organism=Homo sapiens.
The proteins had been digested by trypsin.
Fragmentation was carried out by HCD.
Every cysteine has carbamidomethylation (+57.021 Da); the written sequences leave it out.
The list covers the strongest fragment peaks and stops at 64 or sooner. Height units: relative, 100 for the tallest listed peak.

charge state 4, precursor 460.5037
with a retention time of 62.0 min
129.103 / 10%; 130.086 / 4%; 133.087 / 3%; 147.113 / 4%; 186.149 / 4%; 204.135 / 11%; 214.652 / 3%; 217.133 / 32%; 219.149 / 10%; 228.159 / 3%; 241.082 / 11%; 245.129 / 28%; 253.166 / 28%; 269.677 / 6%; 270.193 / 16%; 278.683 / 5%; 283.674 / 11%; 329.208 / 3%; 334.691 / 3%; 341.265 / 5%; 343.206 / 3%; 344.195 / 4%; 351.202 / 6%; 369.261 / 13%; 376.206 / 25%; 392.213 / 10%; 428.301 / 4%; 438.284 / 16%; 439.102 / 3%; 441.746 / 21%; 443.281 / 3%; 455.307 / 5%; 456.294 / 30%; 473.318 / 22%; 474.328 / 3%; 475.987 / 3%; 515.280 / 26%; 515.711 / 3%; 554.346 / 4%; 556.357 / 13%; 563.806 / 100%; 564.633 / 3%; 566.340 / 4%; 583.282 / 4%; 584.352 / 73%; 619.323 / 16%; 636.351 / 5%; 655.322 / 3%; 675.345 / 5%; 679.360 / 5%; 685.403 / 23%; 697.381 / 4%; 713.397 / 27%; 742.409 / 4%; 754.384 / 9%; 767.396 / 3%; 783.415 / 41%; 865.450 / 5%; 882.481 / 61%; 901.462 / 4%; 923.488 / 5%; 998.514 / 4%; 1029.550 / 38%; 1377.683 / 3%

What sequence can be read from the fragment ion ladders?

Precursor m/z = 460.5037, charge = 4+, neutral mass = 1837.986 Da.

From a start of water plus a proton (19.018), the y ions read from the C-terminal end:
y1 147.113: +128.095 = K
y2 204.135: +57.022 = G
y3 351.202: +147.067 = F
y5 636.351: +285.149 = a gap that may be E + R, or V + W (this step gives no order)
y6 783.415: +147.064 = F
y7 882.481: +99.066 = V
y8 1029.550: +147.069 = F
Whole peptide (MH+) minus the last y ion: 809.44 = an open gap

We read the b series from the N-terminus, starting from a proton (1.007):
b2 270.193: +269.186 = a gap that may be L/I + R (this step gives no order)
b3 369.261: +99.068 = V
b4 456.294: +87.033 = S
b5 584.352: +128.058 = Q
b6 713.397: +129.045 = E

Given the precursor mass, the b ion at 713.397 and the y ion at 1029.550 break bonds that are 97.05 apart: P

These steps get as far as [gap 269.186]VSQEPFVF[gap 285.149]FGK, leaving the gaps open.

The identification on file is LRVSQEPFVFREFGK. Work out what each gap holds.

Gap 269.186 -> LR (269.185)
Gap 285.149 -> RE (285.144)
Whole peptide: calculated 1837.984 Da, measured 1837.986.

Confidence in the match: secure
Peak annotations: 147.11 is y1 +K; 204.14 is y2 +G; 351.20 is y3 +F; 636.35 is y5 +RE; 783.42 is y6 +F; 392.21 is y6 2+; 882.48 is y7 +V; 441.75 is y7 2+; 1029.55 is y8 +F; 515.28 is y8 2+; 563.81 is y9 2+ +P; 376.21 is y9 3+; 270.19 is b2 +LR; 369.26 is b3 +V; 456.29 is b4 +S; 584.35 is b5 +Q; 713.40 is b6 +E; 129.10 is y1-H2O; 130.09 is y1-NH3; 619.32 is y5-NH3; 865.45 is y7-NH3; 253.17 is b2-NH3; 438.28 is b4-H2O; 566.34 is b5-H2O; 283.67 is b5-H2O 2+; 341.27 is a3; 428.30 is a4; 556.36 is a5; 685.40 is a6; 217.13 is internal-PF-CO; 245.13 is internal-PF; 344.20 is internal-PFV